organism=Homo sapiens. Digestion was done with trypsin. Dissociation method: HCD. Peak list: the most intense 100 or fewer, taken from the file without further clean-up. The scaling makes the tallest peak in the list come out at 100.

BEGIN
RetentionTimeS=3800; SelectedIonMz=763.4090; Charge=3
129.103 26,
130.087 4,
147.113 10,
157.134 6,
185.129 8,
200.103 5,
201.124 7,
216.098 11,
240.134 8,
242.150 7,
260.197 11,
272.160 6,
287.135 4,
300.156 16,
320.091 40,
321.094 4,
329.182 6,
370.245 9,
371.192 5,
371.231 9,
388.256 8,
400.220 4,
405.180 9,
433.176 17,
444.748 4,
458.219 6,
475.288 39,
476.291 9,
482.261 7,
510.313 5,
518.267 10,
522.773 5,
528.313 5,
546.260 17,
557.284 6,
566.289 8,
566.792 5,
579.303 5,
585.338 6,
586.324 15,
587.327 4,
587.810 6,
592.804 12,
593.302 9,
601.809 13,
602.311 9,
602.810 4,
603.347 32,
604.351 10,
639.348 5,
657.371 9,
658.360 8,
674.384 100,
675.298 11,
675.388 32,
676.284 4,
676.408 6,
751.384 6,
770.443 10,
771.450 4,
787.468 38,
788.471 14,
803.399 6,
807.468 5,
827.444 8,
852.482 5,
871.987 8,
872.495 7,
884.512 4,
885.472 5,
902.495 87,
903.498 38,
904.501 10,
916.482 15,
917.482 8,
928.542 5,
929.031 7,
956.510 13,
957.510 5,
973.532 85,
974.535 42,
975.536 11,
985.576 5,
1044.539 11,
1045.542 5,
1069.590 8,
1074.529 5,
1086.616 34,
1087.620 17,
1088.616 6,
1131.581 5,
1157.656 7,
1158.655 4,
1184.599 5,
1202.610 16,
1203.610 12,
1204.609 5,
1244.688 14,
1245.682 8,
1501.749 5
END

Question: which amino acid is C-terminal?
Lysine, i.e. K.

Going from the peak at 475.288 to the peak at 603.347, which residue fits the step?
A difference of 128.059 is observed; it matches glutamine (Q), residue mass 128.059.

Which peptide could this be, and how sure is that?
GDM[+15.9949]LLEKIQSALADIAQSQLK
Conf.: confident

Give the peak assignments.
129.10 = y_1-18, 130.09 = y_1-17, 147.11 = y_1, 157.13 = int. AL-28, 185.13 = int. AL, 200.10 = int. AQ, 216.10 = int. QS, 242.15 = int. IQ, 260.20 = y_2, 272.16 = int. SAL, 287.14 = int. QSA, 300.16 = int. LAD, 320.09 = b_3, 321.09 = b_3 M+1, 329.18 = y_6-17(2+), 370.25 = y_3-18, 371.19 = int. ALAD, 371.23 = y_3-17, 388.26 = y_3, 400.22 = int. IQSA, 405.18 = a_4, 433.18 = b_4, 475.29 = y_4, 476.29 = y_4 M+1, 482.26 = b_5-64, 518.27 = a_5, 522.77 = b_9(2+), 546.26 = b_5, 557.28 = b_10-18(2+), 566.29 = b_10(2+), 566.79 = b_10(2+) M+1, 585.34 = y_5-18, 586.32 = y_5-17, 587.33 = y_5-17 M+1, 592.80 = b_11-18(2+), 593.30 = b_11-18(2+) M+1, 601.81 = b_11(2+), 602.31 = b_11(2+) M+1, 602.81 = b_11(2+) M+2, 603.35 = y_5, 604.35 = y_5 M+1, 674.38 = y_6, 675.30 = b_6, 675.39 = y_6 M+1, 751.38 = b_14(2+), 770.44 = y_7-17, 771.45 = y_7-17 M+1, 787.47 = y_7, 788.47 = y_7 M+1, 803.40 = b_7, 807.47 = y_15(2+), 852.48 = b_8-64, 871.99 = y_16(2+), 872.50 = y_16(2+) M+1, 885.47 = y_8-17, 902.50 = y_8, 903.50 = y_8 M+1, 904.50 = y_8 M+2, 916.48 = b_8, 917.48 = b_8 M+1, 956.51 = y_9-17, 957.51 = y_9-17 M+1, 973.53 = y_9, 974.54 = y_9 M+1, 975.54 = y_9 M+2, 1044.54 = b_9, 1045.54 = b_9 M+1, 1069.59 = y_10-17, 1086.62 = y_10, 1087.62 = y_10 M+1, 1088.62 = y_10 M+2, 1131.58 = b_10, 1157.66 = y_11, 1158.66 = y_11 M+1, 1184.60 = b_11-18, 1202.61 = b_11, 1203.61 = b_11 M+1, 1204.61 = b_11 M+2, 1244.69 = y_12, 1245.68 = y_12 M+1, 1501.75 = b_14

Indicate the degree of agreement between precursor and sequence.
The error is -1.8 ppm, given a calculated m/z of 763.4104.

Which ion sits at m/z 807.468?
m/z 807.468 corresponds to y_15(2+), i.e. the last 15 residues (KIQSALADIAQSQLK), charge 2+.